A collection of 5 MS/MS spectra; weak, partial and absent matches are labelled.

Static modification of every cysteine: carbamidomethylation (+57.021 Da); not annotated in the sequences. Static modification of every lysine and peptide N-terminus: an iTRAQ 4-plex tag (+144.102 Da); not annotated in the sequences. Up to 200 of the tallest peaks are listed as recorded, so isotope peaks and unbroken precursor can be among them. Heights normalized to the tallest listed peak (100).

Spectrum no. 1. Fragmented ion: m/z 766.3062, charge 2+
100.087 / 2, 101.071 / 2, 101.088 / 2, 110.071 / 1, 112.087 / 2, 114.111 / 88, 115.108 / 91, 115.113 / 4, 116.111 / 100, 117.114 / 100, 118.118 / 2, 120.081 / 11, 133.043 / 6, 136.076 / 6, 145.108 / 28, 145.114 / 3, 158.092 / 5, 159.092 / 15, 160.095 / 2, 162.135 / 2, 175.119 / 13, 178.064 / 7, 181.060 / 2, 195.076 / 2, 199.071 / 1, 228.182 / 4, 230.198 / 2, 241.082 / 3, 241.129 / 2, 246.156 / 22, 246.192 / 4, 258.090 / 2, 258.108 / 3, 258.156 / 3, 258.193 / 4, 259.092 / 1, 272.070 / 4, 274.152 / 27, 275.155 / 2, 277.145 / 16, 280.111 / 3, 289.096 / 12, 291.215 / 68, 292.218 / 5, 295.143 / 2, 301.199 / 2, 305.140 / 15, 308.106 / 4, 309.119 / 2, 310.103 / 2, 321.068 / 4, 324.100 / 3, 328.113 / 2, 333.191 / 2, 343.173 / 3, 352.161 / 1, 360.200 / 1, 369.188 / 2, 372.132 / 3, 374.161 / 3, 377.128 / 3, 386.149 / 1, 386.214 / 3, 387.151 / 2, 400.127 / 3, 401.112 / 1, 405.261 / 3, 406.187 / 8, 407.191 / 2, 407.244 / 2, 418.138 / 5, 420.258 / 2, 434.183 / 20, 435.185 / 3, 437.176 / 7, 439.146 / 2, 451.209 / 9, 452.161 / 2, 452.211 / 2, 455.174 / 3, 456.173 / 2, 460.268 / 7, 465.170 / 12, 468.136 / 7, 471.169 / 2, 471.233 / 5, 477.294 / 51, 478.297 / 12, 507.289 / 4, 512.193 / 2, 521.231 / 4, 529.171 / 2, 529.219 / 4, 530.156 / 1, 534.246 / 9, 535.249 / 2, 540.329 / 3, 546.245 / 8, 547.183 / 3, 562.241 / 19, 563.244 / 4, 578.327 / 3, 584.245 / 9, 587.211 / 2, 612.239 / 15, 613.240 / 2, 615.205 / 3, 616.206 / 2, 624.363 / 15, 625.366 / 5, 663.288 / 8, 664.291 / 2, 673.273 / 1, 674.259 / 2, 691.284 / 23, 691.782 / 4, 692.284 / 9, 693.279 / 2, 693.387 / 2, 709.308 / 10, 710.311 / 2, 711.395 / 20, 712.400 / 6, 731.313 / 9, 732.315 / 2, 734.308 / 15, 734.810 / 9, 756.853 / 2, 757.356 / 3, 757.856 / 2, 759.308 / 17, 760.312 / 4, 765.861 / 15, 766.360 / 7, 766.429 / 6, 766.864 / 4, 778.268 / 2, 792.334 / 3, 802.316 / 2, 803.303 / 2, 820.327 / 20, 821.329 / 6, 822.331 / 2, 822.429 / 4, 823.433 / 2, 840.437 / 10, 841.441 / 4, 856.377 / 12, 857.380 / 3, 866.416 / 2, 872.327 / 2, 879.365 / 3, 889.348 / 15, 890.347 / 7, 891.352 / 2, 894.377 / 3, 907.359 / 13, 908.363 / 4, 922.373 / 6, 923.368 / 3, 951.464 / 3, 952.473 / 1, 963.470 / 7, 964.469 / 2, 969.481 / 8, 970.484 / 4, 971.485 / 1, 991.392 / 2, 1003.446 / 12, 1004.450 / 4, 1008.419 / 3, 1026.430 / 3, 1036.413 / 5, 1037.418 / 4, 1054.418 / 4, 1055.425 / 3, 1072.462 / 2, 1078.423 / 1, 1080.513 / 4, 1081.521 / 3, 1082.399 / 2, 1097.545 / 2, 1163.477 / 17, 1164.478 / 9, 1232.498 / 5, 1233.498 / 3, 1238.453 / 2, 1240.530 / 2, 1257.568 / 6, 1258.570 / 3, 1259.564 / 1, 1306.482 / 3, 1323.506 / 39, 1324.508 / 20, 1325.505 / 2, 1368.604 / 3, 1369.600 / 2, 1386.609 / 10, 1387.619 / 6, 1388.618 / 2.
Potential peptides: {"CCFFYCQM[Oxidation]R": "90%"}
Assignments: 101.071 immonium Q | 112.087 immonium R-NH3 | 114.111 reporter | 115.108 reporter | 115.113 reporter | 116.111 reporter | 117.114 reporter | 118.118 reporter M+1 | 120.081 immonium F | 133.043 immonium C(cam) | 136.076 immonium Y | 145.108 intact tag | 158.092 y1-NH3 | 175.119 y1 | 258.156 y2-CH4SO | 277.145 a1 | 305.140 b1 | 386.214 y3-CH4SO | 437.176 a2 | 465.170 b2 | 546.245 y4-CH4SO | 584.245 a3 | 612.239 b3 | 613.240 b3 M+1 | 709.308 y5-CH4SO | 710.311 y5-CH4SO M+1 | 731.313 a4 | 732.315 a4 M+1 | 734.308 p-CH4SO^2 | 734.810 p-CH4SO^2 M+1 | 759.308 b4 | 760.312 b4 M+1 | 856.377 y6-CH4SO | 857.380 y6-CH4SO M+1 | 894.377 a5 | 922.373 b5 | 923.368 b5 M+1 | 1003.446 y7-CH4SO | 1004.450 y7-CH4SO M+1 | 1082.399 b6 | 1163.477 y8-CH4SO | 1164.478 y8-CH4SO M+1

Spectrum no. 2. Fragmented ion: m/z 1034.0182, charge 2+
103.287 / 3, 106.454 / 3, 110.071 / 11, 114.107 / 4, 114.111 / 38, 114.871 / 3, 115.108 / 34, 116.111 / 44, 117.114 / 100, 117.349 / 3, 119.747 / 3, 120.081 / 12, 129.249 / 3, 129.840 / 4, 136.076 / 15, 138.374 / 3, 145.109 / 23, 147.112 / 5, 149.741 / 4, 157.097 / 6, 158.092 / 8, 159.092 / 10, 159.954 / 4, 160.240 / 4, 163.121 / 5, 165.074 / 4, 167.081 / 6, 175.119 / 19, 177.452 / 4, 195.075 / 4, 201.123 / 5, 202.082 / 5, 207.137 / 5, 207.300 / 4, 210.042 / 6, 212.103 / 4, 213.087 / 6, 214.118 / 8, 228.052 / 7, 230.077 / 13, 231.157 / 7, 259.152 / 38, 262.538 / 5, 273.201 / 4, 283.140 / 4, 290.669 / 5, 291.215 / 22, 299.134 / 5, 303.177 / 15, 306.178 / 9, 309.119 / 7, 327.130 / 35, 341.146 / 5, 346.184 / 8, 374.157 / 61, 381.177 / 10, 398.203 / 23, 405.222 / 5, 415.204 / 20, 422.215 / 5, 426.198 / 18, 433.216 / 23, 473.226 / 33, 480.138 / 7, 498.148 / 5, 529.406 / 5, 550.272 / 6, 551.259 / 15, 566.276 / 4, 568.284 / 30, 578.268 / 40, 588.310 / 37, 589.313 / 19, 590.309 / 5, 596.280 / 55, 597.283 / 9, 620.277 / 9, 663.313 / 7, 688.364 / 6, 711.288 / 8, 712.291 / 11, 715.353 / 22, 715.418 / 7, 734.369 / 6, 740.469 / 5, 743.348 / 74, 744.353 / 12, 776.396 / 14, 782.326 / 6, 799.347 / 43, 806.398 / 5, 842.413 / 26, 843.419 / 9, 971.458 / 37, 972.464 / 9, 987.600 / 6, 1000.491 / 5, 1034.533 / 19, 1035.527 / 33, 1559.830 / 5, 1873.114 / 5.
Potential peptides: {"NYECLVNTLLDGVEQR": "90%"}
Assignments: 114.107 reporter | 114.111 reporter | 115.108 reporter | 116.111 reporter | 117.114 reporter | 136.076 immonium Y | 145.109 intact tag | 158.092 y1-NH3 | 175.119 y1 | 231.157 a1 | 259.152 b1 | 303.177 y2 | 422.215 b2 | 551.259 b3 | 588.310 y5 | 589.313 y5 M+1 | 711.288 b4

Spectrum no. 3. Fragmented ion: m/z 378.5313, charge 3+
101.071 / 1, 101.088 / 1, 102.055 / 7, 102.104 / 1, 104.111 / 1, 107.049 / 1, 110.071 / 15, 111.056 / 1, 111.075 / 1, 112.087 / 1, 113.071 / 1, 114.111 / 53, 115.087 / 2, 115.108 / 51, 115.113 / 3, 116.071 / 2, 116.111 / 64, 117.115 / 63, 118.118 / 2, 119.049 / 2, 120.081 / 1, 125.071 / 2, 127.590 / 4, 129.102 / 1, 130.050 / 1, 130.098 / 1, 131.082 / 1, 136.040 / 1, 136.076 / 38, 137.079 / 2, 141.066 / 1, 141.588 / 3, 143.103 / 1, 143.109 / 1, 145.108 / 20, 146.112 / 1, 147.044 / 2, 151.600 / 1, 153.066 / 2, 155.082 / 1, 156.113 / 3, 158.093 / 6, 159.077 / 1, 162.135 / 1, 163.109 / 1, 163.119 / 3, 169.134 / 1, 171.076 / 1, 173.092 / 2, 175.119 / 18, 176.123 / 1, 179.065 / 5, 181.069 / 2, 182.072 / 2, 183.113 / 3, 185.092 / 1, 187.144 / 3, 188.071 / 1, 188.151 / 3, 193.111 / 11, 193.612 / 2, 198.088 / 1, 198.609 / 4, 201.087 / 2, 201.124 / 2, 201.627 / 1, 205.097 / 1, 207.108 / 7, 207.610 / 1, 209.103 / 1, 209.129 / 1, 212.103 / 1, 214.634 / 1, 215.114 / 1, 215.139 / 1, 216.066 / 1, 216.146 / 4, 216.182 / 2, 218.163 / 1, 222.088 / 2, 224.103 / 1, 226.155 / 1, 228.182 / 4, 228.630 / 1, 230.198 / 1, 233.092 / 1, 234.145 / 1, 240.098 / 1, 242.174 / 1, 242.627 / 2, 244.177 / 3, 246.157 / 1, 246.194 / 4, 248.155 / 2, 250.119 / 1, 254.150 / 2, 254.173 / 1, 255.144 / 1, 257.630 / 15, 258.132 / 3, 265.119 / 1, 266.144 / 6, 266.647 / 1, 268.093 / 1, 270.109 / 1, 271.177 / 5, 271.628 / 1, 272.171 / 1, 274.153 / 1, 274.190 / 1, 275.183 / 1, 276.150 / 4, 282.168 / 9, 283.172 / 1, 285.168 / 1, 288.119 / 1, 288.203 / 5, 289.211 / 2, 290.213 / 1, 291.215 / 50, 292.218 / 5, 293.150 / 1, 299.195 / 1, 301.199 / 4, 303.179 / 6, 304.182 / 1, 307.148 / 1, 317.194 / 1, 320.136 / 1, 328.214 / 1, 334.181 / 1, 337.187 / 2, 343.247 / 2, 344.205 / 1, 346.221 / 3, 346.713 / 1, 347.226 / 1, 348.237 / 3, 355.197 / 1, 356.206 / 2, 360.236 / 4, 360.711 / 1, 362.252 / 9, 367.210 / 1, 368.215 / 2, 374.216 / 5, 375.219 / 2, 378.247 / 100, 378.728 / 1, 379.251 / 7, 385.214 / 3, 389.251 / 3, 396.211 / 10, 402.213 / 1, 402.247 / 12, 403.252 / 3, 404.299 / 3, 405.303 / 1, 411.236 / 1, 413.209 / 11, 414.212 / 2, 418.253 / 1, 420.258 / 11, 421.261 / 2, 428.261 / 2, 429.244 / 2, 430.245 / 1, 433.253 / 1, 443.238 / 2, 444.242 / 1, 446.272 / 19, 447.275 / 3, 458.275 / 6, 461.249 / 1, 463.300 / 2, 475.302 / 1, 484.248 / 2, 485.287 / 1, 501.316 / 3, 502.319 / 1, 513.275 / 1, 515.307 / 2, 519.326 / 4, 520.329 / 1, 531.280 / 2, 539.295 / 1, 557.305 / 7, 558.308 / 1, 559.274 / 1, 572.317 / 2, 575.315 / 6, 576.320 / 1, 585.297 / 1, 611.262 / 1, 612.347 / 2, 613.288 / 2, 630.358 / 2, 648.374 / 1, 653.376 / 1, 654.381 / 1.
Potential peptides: {"HNYEGTLR": "99%"}
Assignments: 102.055 immonium E | 110.071 immonium H | 111.075 immonium H M+1 | 112.087 immonium R-NH3 | 114.111 reporter | 115.108 reporter | 115.113 reporter | 116.111 reporter | 117.115 reporter | 118.118 reporter M+1 | 136.076 immonium Y | 137.079 immonium Y M+1 | 141.588 b1^2 | 145.108 intact tag | 146.112 intact tag M+1 | 158.093 y1-NH3 | 175.119 y1 | 176.123 y1 M+1 | 198.609 b2^2 | 214.634 y4-H2O^2 | 254.173 a1 | 270.109 internal-EGT-H2O | 271.177 y2-NH3 | 271.628 b3-NH3^2 | 282.168 b1 | 283.172 b1 M+1 | 288.119 internal-EGT | 288.203 y2 | 368.215 a2 | 389.251 y3 | 396.211 b2 | 428.261 y4-H2O | 429.244 y4-NH3 | 430.245 y4-NH3 M+1 | 446.272 y4 | 447.275 y4 M+1 | 531.280 a3 | 557.305 y5-H2O | 558.308 y5-H2O M+1 | 559.274 b3 | 575.315 y5 | 576.320 y5 M+1

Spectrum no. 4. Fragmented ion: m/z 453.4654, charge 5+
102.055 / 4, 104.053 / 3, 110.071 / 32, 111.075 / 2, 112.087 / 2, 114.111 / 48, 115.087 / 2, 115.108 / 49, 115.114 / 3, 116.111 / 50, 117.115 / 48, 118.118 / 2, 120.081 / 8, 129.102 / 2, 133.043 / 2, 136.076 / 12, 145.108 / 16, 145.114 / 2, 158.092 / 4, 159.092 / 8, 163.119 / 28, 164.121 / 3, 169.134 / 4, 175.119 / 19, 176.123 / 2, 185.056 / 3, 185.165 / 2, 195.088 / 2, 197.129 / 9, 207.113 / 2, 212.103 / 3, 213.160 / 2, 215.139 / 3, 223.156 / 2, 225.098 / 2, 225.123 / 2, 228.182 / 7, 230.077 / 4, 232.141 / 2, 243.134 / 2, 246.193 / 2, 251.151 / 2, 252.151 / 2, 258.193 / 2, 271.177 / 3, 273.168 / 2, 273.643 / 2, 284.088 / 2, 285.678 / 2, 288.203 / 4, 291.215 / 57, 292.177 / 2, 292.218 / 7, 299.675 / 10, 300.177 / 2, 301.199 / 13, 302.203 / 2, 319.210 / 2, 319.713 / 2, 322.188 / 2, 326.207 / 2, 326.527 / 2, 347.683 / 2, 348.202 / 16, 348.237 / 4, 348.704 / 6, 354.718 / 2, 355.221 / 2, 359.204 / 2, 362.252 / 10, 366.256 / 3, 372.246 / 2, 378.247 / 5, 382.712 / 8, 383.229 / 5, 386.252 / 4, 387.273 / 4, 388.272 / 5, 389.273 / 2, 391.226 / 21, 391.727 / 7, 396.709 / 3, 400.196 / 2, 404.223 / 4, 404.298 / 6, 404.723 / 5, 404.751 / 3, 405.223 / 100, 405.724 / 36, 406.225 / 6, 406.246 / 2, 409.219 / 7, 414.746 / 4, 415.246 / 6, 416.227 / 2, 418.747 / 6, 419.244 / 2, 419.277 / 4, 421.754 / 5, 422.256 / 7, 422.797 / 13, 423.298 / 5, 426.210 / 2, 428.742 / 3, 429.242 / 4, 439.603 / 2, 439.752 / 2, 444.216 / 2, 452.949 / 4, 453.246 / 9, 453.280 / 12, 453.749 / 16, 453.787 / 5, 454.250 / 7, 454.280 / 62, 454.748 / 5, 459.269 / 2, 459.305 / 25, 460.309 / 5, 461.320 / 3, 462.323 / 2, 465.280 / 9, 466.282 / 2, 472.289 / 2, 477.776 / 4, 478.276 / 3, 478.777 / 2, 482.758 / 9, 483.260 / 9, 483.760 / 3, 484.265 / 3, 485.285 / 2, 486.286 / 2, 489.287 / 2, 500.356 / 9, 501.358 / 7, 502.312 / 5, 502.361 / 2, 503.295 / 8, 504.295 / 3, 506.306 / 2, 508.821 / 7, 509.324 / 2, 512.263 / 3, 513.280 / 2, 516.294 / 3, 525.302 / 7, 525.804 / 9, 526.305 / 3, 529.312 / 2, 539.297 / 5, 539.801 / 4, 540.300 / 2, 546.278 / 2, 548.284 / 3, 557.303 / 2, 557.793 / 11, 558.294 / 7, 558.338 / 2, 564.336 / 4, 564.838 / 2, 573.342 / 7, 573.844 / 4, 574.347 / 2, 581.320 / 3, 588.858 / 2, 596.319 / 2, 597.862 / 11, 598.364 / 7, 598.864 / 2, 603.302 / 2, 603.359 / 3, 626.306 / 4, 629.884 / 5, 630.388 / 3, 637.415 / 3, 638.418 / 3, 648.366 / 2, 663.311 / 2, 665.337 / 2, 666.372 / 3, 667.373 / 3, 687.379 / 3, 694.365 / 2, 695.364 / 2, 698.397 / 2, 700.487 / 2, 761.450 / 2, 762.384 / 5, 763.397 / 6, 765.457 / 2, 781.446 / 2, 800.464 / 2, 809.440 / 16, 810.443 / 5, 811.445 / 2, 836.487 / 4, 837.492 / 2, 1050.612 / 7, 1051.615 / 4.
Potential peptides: {"ARPEPNPVIEGDLKPAK": "90%"}
Assignments: 102.055 immonium E | 112.087 immonium R-NH3 | 114.111 reporter | 115.108 reporter | 115.114 reporter | 116.111 reporter | 117.115 reporter | 118.118 reporter M+1 | 145.108 intact tag | 291.215 y1 | 292.218 y1 M+1 | 299.675 b4^2 | 300.177 b4^2 M+1 | 348.202 b5^2 | 348.704 b5^2 M+1 | 355.221 b2-NH3 | 362.252 y2 | 366.256 y4^2 | 372.246 b2 | 396.709 b6-NH3^2 | 405.223 b6^2 | 405.724 b6^2 M+1 | 406.225 b6^2 M+2 | 422.797 y5^2 | 423.298 y5^2 M+1 | 459.305 y3 | 460.309 y3 M+1 | 508.821 y7^2 | 509.324 y7^2 M+1 | 558.338 internal-GDLK | 564.336 y8-H2O^2 | 564.838 y8-H2O^2 M+1 | 573.342 y8^2 | 573.844 y8^2 M+1 | 574.347 y8^2 M+2 | 581.320 b4-NH3 | 598.364 internal-DLKP | 629.884 y9^2 | 630.388 y9^2 M+1 | 781.446 a6 | 809.440 b6 | 810.443 b6 M+1 | 811.445 b6 M+2

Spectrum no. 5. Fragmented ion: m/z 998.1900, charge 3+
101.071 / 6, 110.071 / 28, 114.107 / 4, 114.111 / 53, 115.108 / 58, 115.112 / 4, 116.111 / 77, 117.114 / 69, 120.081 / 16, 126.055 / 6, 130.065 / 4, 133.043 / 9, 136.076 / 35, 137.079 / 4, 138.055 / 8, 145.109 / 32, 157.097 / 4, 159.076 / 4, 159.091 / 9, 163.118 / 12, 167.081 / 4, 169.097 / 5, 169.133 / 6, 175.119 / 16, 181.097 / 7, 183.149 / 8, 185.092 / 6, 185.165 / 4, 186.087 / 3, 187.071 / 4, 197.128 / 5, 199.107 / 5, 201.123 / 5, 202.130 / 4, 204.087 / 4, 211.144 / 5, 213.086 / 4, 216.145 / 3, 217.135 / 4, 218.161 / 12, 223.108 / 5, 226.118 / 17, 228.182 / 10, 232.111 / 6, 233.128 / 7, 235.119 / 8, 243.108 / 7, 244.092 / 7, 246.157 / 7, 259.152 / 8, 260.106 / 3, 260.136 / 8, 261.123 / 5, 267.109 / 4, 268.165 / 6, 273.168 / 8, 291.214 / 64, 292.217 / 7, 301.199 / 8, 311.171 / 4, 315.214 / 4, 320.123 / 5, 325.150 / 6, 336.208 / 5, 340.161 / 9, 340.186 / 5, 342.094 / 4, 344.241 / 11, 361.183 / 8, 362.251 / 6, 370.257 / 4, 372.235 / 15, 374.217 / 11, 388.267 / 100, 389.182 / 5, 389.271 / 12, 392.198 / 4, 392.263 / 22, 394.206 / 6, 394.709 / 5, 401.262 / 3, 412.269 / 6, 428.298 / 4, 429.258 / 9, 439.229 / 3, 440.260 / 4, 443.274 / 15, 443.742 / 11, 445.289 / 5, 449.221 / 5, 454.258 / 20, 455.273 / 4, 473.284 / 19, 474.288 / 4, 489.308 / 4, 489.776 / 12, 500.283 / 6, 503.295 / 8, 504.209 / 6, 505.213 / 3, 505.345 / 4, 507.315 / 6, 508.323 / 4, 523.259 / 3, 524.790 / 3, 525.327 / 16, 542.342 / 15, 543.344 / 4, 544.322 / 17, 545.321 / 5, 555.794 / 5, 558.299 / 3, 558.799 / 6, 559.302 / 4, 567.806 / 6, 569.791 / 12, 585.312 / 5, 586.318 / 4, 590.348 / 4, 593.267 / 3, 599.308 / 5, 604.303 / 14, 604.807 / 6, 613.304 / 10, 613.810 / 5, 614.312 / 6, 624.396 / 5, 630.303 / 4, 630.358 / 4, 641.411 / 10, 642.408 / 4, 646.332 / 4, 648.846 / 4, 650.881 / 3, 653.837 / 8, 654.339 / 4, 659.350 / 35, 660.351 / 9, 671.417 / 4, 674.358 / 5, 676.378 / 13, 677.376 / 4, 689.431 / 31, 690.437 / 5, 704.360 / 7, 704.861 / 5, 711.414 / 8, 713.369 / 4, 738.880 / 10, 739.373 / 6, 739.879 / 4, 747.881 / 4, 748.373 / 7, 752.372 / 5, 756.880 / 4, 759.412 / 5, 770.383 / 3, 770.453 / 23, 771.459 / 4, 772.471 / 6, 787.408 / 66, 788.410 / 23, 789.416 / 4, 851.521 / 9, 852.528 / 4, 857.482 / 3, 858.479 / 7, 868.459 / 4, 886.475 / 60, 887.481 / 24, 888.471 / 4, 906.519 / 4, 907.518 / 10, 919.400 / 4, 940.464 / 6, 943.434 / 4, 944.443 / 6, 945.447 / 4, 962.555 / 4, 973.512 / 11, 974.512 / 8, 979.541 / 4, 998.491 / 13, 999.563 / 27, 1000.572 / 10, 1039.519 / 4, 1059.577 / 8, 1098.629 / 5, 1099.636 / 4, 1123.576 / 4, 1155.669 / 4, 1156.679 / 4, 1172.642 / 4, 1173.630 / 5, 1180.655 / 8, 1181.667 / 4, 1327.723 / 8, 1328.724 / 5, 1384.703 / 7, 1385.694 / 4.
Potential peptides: {"GLQVVEHACSVTSLMLGETM[Oxidation]PSITK": "55%", "GLQVVEHACSVTSLM[Oxidation]LGETMPSITK": "35%"}
The doubt is over which residue is modified.
Assignments for the first candidate: 101.071 immonium Q | 110.071 immonium H | 114.107 reporter | 114.111 reporter | 115.108 reporter | 115.112 reporter | 116.111 reporter | 117.114 reporter | 133.043 immonium C(cam) | 145.109 intact tag | 202.130 b1 | 291.214 y1 | 292.217 y1 M+1 | 315.214 b2 | 392.263 y2 | 443.274 b3 | 454.258 b7^2 | 489.776 b8^2 | 505.345 y3 | 542.342 b4 | 543.344 b4 M+1 | 569.791 b9^2 | 604.303 b10-H2O^2 | 604.807 b10-H2O^2 M+1 | 613.304 b10^2 | 613.810 b10^2 M+1 | 614.312 b10^2 M+2 | 641.411 b5 | 653.837 b11-H2O^2 | 654.339 b11-H2O^2 M+1 | 671.417 y5-H2O | 689.431 y5 | 690.437 y5 M+1 | 704.360 b12-H2O^2 | 704.861 b12-H2O^2 M+1 | 713.369 b12^2 | 747.881 b13-H2O^2 | 748.373 b13-NH3^2 | 756.880 b13^2 | 770.453 b6 | 771.459 b6 M+1 | 772.471 y6-CH4SO | 907.518 b7 | 1059.577 y9-CH4SO | 1123.576 y9
Another precursor seems to contribute: QTVADQVLVGSYCVFSNQGGLVHPK (3+), giving 374.217 b2 | 388.267 y2 | 473.284 b3 | 525.327 y3 | 544.322 b4 | 624.396 y4 | 659.350 b5 | 787.408 b6 | 851.521 y7 | 886.475 b7 | 999.563 b8 | 1098.629 b9 | 1180.655 y10 | 1327.723 y11

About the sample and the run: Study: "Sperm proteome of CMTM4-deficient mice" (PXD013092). Source species: Mus musculus. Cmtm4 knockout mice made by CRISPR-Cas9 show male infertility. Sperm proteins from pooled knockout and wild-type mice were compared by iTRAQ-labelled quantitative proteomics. Conditions of this sample: material: sperm; itraq mix: Cmtm4 knockout and wild type. The digestion used trypsin. MS instrument: Q Exactive.